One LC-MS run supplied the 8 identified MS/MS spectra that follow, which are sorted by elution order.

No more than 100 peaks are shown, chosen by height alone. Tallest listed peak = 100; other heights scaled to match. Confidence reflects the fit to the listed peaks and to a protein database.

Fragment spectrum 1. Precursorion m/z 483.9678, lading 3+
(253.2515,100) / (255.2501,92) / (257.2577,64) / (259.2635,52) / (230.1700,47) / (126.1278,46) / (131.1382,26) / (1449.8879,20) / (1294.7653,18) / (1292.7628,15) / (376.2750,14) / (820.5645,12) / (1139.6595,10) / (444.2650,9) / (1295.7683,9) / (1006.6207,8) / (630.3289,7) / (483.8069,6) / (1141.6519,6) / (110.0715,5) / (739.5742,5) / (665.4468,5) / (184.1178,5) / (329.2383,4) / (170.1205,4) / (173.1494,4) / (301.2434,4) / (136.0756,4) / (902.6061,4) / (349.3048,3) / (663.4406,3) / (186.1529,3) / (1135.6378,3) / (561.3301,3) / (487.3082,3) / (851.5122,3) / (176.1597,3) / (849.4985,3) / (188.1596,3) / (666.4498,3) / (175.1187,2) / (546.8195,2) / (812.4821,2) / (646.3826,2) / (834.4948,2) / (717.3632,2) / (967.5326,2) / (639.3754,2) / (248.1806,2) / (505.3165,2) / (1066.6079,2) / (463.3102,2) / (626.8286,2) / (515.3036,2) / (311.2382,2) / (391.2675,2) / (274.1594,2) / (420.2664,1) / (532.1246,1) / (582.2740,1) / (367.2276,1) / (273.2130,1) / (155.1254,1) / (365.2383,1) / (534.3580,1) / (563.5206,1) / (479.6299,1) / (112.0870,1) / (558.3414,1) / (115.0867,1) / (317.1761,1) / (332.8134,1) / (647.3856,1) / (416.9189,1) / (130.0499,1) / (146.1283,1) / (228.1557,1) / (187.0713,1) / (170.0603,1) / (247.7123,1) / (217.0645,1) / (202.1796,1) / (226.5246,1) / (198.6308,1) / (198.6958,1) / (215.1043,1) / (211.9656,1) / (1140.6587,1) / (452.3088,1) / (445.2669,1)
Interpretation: [TMT6plex]-VDADSK[TMT6plex]K[TMT6plex], probability 90%
Chemical formula: C55[13C]12H115N12[15N]3O19
Observed mass: 1448.882 Da
Assignments: 230.1700 cleaved tag | 126.1278 tag reporter | 131.1382 tag reporter | 1449.8879 precursor | 376.2750 y1 | 820.5645 y3 | 444.2650 b2 | 1006.6207 y5 | 630.3289 b4 | 329.2383 b1 | 301.2434 a1 | 561.3301 y6^2 | 487.3082 a3 | 717.3632 b5 | 515.3036 b3 | 445.2669 b2 iso1

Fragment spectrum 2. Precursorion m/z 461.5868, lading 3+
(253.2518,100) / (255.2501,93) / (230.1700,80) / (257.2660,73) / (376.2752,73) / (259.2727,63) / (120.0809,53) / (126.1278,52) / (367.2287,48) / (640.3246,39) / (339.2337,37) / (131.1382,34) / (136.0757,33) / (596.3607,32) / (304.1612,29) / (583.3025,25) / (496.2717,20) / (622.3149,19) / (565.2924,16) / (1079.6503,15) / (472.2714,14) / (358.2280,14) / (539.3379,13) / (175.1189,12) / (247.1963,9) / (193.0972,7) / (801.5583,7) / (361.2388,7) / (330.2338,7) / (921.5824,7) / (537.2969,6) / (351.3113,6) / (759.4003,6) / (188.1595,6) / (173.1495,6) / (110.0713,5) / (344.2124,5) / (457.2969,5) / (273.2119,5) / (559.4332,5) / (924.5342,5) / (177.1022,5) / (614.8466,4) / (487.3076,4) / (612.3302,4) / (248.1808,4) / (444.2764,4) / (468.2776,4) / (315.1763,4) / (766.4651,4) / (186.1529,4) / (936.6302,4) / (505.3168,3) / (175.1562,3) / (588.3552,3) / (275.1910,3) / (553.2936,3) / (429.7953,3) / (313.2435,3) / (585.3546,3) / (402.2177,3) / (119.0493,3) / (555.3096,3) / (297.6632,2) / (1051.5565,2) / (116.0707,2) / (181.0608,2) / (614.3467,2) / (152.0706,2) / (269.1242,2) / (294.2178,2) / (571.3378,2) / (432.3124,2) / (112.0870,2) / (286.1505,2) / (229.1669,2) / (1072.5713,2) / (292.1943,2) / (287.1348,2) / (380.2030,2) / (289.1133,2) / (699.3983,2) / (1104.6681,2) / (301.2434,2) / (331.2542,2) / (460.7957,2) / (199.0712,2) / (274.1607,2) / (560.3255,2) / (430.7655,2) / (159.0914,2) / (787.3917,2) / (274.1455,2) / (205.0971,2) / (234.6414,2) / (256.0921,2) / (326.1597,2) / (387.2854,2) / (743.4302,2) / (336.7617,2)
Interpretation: [TMT6plex]-HESGFGYK[TMT6plex], probability 99%
Chemical formula: C58[13C]8H97N13[15N]2O17
Observed mass: 1381.739 Da
Assignments: 230.1700 cleaved tag | 376.2752 y1 | 120.0809 immonium F | 126.1278 tag reporter | 367.2287 b1 | 640.3246 b4 | 339.2337 a1 | 131.1382 tag reporter | 136.0757 immonium Y | 596.3607 y3 | 583.3025 b3 | 496.2717 b2 | 622.3149 b4-H2O | 565.2924 b3-H2O | 539.3379 y2 | 759.4003 a5 | 110.0713 immonium H | 612.3302 a4 | 468.2776 a2 | 555.3096 a3 | 787.3917 b5 | 743.4302 y4

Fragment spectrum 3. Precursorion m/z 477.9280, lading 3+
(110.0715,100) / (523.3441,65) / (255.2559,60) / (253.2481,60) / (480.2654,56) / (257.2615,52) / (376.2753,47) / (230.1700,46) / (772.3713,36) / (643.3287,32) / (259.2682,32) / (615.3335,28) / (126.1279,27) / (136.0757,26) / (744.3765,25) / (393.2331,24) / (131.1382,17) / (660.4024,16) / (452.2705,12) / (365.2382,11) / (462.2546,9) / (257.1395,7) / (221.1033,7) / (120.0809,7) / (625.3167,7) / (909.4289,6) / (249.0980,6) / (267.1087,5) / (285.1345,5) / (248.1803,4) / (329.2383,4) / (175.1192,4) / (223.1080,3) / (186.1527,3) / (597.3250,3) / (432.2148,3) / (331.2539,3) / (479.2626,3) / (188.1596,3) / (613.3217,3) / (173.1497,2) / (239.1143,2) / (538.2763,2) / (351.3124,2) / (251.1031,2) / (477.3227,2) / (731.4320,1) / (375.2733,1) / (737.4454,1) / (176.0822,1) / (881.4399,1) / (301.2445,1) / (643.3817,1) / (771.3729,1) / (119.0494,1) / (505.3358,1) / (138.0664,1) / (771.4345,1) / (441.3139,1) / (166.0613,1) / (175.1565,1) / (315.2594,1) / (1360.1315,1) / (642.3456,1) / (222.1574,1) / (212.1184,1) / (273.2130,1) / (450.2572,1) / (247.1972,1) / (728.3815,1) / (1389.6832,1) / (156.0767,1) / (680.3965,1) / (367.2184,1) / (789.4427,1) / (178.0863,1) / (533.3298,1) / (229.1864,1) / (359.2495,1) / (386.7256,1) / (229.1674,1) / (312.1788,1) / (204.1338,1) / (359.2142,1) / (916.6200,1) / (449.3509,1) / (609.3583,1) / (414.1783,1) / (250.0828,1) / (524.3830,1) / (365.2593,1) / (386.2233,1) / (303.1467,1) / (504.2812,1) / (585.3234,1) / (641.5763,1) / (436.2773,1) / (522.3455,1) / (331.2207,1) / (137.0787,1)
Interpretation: [TMT6plex]-YSYEHFK[TMT6plex], probability 99%
Chemical formula: C63[13C]8H100N12[15N]2O17
Observed mass: 1430.762 Da
Assignments: 110.0715 immonium H | 523.3441 y2 | 480.2654 b2 | 376.2753 y1 | 230.1700 cleaved tag | 772.3713 b4 | 643.3287 b3 | 615.3335 a3 | 126.1279 tag reporter | 136.0757 immonium Y | 744.3765 a4 | 393.2331 b1 | 131.1382 tag reporter | 660.4024 y3 | 452.2705 a2 | 365.2382 a1 | 462.2546 b2-H2O | 257.1395 HF-CO internal | 120.0809 immonium F | 625.3167 b3-H2O | 909.4289 b5 | 249.0980 EH-H2O internal | 267.1087 EH internal | 285.1345 HF internal | 223.1080 SY-CO internal | 239.1143 EH-CO internal | 251.1031 SY internal | 881.4399 a5 | 643.3817 y3-NH3 | 505.3358 y2-H2O | 771.4345 y4-H2O | 789.4427 y4 | 359.2495 y1-NH3 | 414.1783 EHF internal | 386.2233 y4-H2O^2 | 137.0787 immonium Y iso1

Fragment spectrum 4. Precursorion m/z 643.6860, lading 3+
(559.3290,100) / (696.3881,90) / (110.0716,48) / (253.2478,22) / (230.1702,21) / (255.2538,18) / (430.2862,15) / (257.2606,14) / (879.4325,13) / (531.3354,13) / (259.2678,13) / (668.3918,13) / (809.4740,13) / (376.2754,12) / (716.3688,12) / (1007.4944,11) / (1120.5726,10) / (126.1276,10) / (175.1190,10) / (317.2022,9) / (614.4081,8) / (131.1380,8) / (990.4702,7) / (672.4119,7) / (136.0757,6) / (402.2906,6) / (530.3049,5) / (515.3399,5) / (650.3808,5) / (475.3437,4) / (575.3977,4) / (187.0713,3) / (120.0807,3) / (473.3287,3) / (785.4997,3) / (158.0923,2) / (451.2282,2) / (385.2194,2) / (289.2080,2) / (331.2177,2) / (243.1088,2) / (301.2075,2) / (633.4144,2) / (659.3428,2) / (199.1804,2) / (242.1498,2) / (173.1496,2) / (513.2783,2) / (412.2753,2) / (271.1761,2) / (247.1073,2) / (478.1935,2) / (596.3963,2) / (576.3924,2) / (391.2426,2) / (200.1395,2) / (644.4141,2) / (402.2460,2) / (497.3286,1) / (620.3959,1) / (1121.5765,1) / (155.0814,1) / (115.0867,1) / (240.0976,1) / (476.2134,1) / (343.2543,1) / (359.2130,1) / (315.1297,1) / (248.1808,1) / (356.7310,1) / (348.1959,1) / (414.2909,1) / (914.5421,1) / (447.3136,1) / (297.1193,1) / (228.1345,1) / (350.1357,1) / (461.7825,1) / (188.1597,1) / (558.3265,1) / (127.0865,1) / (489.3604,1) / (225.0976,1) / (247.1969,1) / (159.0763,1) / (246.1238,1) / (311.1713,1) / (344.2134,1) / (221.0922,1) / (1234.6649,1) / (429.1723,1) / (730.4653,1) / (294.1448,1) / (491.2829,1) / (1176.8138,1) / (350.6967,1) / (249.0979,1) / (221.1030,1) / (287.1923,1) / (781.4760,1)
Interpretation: [TMT6plex]-SLEHLLQYGEQNIR, probability 99%
Chemical formula: C82[13C]4H138N23[15N]O26
Observed mass: 1928.036 Da
Assignments: 559.3290 b3 | 696.3881 b4 | 110.0716 immonium H | 230.1702 cleaved tag | 430.2862 b2 | 879.4325 y7 | 531.3354 a3 | 668.3918 a4 | 809.4740 b5 | 716.3688 y6 | 1007.4944 y8 | 1120.5726 y9 | 126.1276 tag reporter | 175.1190 y1 | 317.2022 b1 | 131.1380 tag reporter | 990.4702 y8-NH3 | 136.0757 immonium Y | 402.2906 a2 | 530.3049 y4 | 187.0713 GE internal | 158.0923 y1-NH3 | 385.2194 y3-NH3 | 289.2080 a1 | 243.1088 QN internal | 659.3428 y5 | 242.1498 LQ internal | 513.2783 y4-NH3 | 412.2753 b2-H2O | 271.1761 y2-NH3 | 478.1935 QYGE internal | 200.1395 NI-CO internal | 402.2460 y3 | 1121.5765 y9 iso1 | 315.1297 GEQ internal | 297.1193 GEQ-H2O internal | 228.1345 NI internal | 350.1357 YGE internal | 461.7825 b6^2 | 159.0763 GE-CO internal | 221.0922 YG internal | 429.1723 GEQN internal | 781.4760 a5

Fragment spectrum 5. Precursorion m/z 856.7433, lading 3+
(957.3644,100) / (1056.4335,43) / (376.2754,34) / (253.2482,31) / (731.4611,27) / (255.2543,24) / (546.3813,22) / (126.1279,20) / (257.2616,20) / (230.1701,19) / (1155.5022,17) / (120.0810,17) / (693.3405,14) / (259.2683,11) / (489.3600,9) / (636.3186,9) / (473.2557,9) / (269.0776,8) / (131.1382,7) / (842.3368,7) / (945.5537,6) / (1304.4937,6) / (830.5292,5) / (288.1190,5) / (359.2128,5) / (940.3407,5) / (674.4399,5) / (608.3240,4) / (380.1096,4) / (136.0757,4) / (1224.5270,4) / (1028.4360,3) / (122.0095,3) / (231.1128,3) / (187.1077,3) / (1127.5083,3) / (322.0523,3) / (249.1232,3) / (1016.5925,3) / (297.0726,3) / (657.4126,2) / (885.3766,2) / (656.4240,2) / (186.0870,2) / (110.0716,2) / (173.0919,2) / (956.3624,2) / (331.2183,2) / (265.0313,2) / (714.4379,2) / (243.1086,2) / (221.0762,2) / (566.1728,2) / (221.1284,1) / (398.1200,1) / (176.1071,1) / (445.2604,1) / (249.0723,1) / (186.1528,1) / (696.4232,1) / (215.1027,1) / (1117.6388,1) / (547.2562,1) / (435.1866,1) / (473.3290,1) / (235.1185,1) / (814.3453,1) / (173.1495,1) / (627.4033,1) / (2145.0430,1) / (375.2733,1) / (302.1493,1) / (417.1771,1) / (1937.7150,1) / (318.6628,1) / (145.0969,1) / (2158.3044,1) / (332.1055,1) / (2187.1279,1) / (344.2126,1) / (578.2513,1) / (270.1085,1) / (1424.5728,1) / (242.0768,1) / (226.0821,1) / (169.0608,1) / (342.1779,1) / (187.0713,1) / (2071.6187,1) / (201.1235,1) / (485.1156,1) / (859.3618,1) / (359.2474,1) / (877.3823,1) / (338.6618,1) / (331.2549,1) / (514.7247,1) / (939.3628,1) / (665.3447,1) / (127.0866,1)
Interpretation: [+229.1629]-ENYGC[+45.9877]DVVC[+45.9877]FTADVGQGIK[+229.1629], probability 90%
Observed mass: 2567.208 Da
Assignments: 957.3644 b6 | 1056.4335 b7 | 376.2754 y1 | 731.4611 y5 | 546.3813 y3 | 126.1279 tag reporter | 230.1701 cleaved tag | 1155.5022 b8 | 120.0810 immonium F | 693.3405 b4 | 489.3600 y2 | 636.3186 b3 | 473.2557 b2 | 269.0776 C[+45.9877]F-CO internal | 131.1382 tag reporter | 842.3368 b5 | 945.5537 y7 | 1304.4937 b9 | 830.5292 y6 | 288.1190 TAD internal | 359.2128 b1 | 940.3407 b6-NH3 | 674.4399 y4 | 608.3240 a3 | 380.1096 C[+45.9877]FT-H2O internal | 136.0757 immonium Y | 1028.4360 a7 | 231.1128 FT-H2O internal | 187.1077 DV-CO internal | 1127.5083 a8 | 322.0523 GC[+45.9877]D internal | 249.1232 FT internal | 1016.5925 y8 | 297.0726 C[+45.9877]F internal | 657.4126 y4-NH3 | 186.0870 GQ internal | 173.0919 TA internal | 331.2183 a1 | 265.0313 C[+45.9877]D internal | 714.4379 y5-NH3 | 243.1086 GQG internal | 221.0762 VC[+45.9877]-CO internal | 221.1284 FT-CO internal | 398.1200 C[+45.9877]FT internal | 445.2604 a2 | 249.0723 VC[+45.9877] internal | 215.1027 DV internal | 1117.6388 y9 | 435.1866 FTAD internal | 814.3453 a5 | 145.0969 TA-CO internal | 270.1085 TAD-H2O internal | 342.1779 VGQG internal | 187.0713 AD internal | 485.1156 YGC[+45.9877]D internal | 359.2474 y1-NH3 | 665.3447 a4

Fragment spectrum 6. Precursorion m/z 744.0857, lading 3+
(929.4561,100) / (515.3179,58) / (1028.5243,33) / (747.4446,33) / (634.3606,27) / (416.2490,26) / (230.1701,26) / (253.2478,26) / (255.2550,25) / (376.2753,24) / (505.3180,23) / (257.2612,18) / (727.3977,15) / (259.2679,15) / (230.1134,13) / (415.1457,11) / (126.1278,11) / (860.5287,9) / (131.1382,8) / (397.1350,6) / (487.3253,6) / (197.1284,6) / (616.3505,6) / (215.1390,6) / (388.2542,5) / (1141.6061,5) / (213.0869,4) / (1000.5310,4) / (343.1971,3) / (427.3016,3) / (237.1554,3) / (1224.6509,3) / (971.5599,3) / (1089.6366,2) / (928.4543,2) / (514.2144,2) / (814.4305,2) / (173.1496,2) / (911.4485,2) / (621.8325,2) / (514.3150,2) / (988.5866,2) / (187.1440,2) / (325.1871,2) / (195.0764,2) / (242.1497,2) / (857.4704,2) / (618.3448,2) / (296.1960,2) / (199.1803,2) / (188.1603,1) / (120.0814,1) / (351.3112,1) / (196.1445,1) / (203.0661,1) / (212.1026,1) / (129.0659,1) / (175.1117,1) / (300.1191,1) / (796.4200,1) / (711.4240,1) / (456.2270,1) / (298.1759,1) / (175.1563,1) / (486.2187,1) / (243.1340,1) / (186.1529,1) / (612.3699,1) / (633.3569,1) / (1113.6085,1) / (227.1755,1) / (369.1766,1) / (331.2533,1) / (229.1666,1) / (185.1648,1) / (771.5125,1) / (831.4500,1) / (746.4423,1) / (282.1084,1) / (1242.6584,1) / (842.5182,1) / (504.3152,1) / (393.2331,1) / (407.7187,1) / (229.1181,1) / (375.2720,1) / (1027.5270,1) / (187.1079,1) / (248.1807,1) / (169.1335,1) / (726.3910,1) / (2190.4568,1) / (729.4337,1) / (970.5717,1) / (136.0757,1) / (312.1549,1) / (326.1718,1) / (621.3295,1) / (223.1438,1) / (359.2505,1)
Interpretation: [TMT6plex]-WVPDSDVITQILEEK[TMT6plex], probability 99%
Chemical formula: C96[13C]8H166N20[15N]2O31
Observed mass: 2229.235 Da
Assignments: 929.4561 b6 | 515.3179 b2 | 1028.5243 b7 | 747.4446 y4 | 634.3606 y3 | 416.2490 b1 | 230.1701 cleaved tag | 376.2753 y1 | 505.3180 y2 | 727.3977 b4 | 230.1134 TQ internal | 415.1457 PDSD internal | 126.1278 tag reporter | 860.5287 y5 | 131.1382 tag reporter | 487.3253 a2 | 197.1284 VP internal | 616.3505 y3-H2O | 215.1390 IT internal | 388.2542 a1 | 1141.6061 b8 | 213.0869 PD internal | 1000.5310 a7 | 343.1971 ITQ internal | 1224.6509 b9-H2O | 971.5599 y6-NH3 | 1089.6366 y7 | 514.2144 PDSDV internal | 814.4305 b5 | 911.4485 b6-H2O | 988.5866 y6 | 187.1440 IT-CO internal | 325.1871 ITQ-H2O internal | 242.1497 QI internal | 199.1803 IL-CO internal | 203.0661 DS internal | 212.1026 TQ-H2O internal | 300.1191 PDS internal | 796.4200 b5-H2O | 243.1340 LE internal | 612.3699 b3 | 1113.6085 a8 | 227.1755 IL internal | 282.1084 PDS-H2O internal | 1242.6584 b9 | 842.5182 y5-H2O | 169.1335 VP-CO internal | 729.4337 y4-H2O | 970.5717 y6-H2O | 312.1549 VPD internal | 359.2505 y1-NH3

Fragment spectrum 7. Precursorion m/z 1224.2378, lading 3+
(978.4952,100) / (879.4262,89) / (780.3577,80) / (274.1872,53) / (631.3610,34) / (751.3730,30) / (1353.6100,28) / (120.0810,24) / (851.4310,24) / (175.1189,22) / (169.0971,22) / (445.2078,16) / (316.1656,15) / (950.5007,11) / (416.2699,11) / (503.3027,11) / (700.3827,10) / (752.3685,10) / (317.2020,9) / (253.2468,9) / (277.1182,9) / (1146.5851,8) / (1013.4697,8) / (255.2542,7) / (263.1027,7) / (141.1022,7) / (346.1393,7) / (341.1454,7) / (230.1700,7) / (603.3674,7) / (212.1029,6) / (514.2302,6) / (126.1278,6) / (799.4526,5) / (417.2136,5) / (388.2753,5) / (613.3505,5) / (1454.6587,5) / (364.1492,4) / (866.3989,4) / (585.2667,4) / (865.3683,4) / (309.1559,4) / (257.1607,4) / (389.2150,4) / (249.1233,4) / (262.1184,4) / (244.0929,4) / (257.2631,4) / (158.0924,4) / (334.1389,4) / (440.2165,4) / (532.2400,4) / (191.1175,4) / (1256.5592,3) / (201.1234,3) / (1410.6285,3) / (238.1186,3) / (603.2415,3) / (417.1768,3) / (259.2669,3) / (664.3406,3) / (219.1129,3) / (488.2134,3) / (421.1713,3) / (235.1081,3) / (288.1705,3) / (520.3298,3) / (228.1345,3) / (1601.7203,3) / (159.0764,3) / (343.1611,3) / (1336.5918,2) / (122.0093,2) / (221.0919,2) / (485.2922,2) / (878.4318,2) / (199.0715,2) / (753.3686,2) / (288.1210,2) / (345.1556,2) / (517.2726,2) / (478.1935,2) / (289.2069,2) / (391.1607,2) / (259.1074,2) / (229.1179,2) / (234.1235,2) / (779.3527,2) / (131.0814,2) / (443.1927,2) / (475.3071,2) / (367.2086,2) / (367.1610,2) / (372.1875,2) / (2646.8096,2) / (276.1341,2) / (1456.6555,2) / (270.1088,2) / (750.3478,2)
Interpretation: [+229.1629]-SVSQC[+45.9877]VVPAFESAFDLNFTPNEFDSFQDVR, probability 90%
Observed mass: 3669.692 Da
Assignments: 978.4952 b7 | 879.4262 b6 | 780.3577 b5 | 274.1872 y2 | 631.3610 b4 | 751.3730 y6 | 1353.6100 y11 | 120.0810 immonium F | 851.4310 a6 | 175.1189 y1 | 169.0971 PA internal | 445.2078 PAFE internal | 316.1656 PAF internal | 950.5007 a7 | 416.2699 b2 | 503.3027 b3 | 752.3685 a5 | 317.2020 b1 | 277.1182 FE internal | 1146.5851 b9 | 1013.4697 y8 | 263.1027 FD internal | 141.1022 PA-CO internal | 346.1393 FES-H2O internal | 341.1454 PNE internal | 230.1700 cleaved tag | 603.3674 a4 | 212.1029 PN internal | 126.1278 tag reporter | 388.2753 a2 | 613.3505 b4-H2O | 1454.6587 y12 | 364.1492 FES internal | 866.3989 y7 | 257.1607 y2-NH3 | 389.2150 y3 | 249.1233 FT internal | 262.1184 NF internal | 244.0929 NE internal | 158.0924 y1-NH3 | 334.1389 AFD internal | 532.2400 PAFES internal | 191.1175 AF-CO internal | 1256.5592 y10 | 201.1234 DL-CO internal | 603.2415 PNEFD internal | 664.3406 y5 | 219.1129 AF internal | 488.2134 PNEF internal | 421.1713 SAFD internal | 235.1081 SF internal | 228.1345 LN internal | 1601.7203 y13 | 159.0764 SA internal | 343.1611 DLN internal | 1336.5918 y11-NH3 | 485.2922 b3-H2O | 753.3686 a5 iso1 | 288.1210 ESA internal | 517.2726 y4 | 478.1935 DSFQ internal | 289.2069 a1 | 391.1607 NEF internal | 259.1074 FE-H2O internal | 229.1179 DL internal | 234.1235 NF-CO internal | 131.0814 SA-CO internal | 475.3071 a3 | 372.1875 y3-NH3 | 276.1341 FQ internal | 270.1088 ESA-H2O internal

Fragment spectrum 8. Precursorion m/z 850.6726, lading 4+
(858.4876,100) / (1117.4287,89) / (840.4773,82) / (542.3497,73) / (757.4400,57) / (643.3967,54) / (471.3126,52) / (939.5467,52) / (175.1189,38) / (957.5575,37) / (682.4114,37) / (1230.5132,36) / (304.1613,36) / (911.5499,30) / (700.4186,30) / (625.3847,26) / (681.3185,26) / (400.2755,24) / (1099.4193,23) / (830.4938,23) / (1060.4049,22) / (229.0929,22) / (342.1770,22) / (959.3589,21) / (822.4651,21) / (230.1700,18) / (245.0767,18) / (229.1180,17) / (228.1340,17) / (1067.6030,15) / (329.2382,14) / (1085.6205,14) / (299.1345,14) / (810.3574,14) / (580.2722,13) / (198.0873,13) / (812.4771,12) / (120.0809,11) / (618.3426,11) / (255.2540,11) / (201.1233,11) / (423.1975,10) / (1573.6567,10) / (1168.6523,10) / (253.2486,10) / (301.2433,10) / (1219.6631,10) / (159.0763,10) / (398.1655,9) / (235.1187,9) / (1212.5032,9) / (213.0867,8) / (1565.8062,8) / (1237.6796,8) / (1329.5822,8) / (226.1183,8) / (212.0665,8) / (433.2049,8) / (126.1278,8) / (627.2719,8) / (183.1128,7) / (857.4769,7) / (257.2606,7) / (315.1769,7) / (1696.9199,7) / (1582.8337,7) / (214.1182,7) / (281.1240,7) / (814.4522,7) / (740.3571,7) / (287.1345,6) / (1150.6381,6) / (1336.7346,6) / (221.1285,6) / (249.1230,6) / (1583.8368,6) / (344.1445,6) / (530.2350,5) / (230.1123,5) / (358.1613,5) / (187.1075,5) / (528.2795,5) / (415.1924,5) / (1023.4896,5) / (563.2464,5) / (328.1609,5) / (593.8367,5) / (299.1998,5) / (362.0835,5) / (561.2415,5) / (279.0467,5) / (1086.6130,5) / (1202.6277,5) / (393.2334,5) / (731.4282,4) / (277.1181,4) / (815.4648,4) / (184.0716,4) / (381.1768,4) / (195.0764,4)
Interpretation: [+229.1629]-VAAATGGTVQTSVNNIIDEVLGTC[+45.9877]ETFEER, probability 90%
Observed mass: 3398.661 Da
Assignments: 858.4876 b8 | 1117.4287 y9 | 840.4773 b8-H2O | 542.3497 b4 | 757.4400 b7 | 643.3967 b5 | 471.3126 b3 | 939.5467 b9-H2O | 175.1189 y1 | 957.5575 b9 | 682.4114 b6-H2O | 1230.5132 y10 | 304.1613 y2 | 700.4186 b6 | 625.3847 b5-H2O | 681.3185 y5 | 400.2755 b2 | 1099.4193 y9-H2O | 830.4938 a8 | 1060.4049 y8 | 229.0929 NN internal | 342.1770 NNI internal | 959.3589 y7 | 230.1700 cleaved tag | 245.0767 DE internal | 229.1180 ID internal | 228.1340 VQ internal | 1067.6030 b10-H2O | 329.2382 b1 | 1085.6205 b10 | 810.3574 y6 | 580.2722 y4 | 120.0809 immonium F | 201.1233 TV internal | 1573.6567 y13 | 1168.6523 b11-H2O | 301.2433 a1 | 159.0763 TG internal | 1212.5032 y10-H2O | 1329.5822 y11 | 433.2049 y3 | 126.1278 tag reporter | 183.1128 TV-H2O internal | 1696.9199 b16-NH3 | 1582.8337 b15-H2O | 214.1182 VN internal | 287.1345 y2-NH3 | 221.1285 TF-CO internal | 249.1230 TF internal | 1583.8368 b15-H2O iso1 | 344.1445 DEV internal | 230.1123 QT internal | 358.1613 IDE internal | 187.1075 SV internal | 415.1924 y3-H2O | 563.2464 y4-NH3 | 328.1609 VNN internal | 279.0467 C[+45.9877]E internal | 277.1181 FE internal

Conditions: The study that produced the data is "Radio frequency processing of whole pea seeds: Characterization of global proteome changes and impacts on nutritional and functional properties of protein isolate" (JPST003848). Sample: Lathyrus oleraceus subsp. oleraceus. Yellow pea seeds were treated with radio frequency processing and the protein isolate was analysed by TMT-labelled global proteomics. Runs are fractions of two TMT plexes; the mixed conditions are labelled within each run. Sample details: material: seed protein isolate. The protease here was trypsin. Spectra were acquired on Q Exactive.